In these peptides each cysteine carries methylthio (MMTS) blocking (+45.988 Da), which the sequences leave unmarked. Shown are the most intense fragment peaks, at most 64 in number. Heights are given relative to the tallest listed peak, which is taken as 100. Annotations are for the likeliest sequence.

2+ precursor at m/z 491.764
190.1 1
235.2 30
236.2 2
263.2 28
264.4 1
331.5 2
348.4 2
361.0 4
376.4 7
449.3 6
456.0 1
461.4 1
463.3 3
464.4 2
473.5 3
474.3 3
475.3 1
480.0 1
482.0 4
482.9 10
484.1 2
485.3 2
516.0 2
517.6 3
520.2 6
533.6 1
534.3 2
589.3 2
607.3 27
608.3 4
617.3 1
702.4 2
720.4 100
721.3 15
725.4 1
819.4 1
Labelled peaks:
449.3  y5+
520.2  y6+
607.3  y7+
720.4  y8+
361.0  y8++
263.2  b2+
376.4  b3+
463.3  b4+
235.2  a2+
482.9  precursor-H2O++
608.3  y7+ isotope
721.3  y8+ isotope
Potential peptides:
  YVISATGSGK | 0.99
Molecular formula: C43H71N11O15
Calculated monoisotopic mass: 981.5131 Da
Intensity explained: 85%
Backbone bonds with an ion: 4 of 9
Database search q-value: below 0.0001
From protein: H15 domain-containing protein (BEMITA_LOCUS8839, A0A9P0AD17)
Observed mass: 981.513 Da
Order taken from the database: Y1-V2, T6-K10

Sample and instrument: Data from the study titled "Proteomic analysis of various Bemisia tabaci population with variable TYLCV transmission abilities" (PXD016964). The sample material stems from Bemisia tabaci. Sample conditions: material: whole adult insects; medium: cotton seedlings. Protease used: trypsin. Instrument | LTQ Orbitrap Velos. The fragment scans are low resolution (about ±0.5 m/z).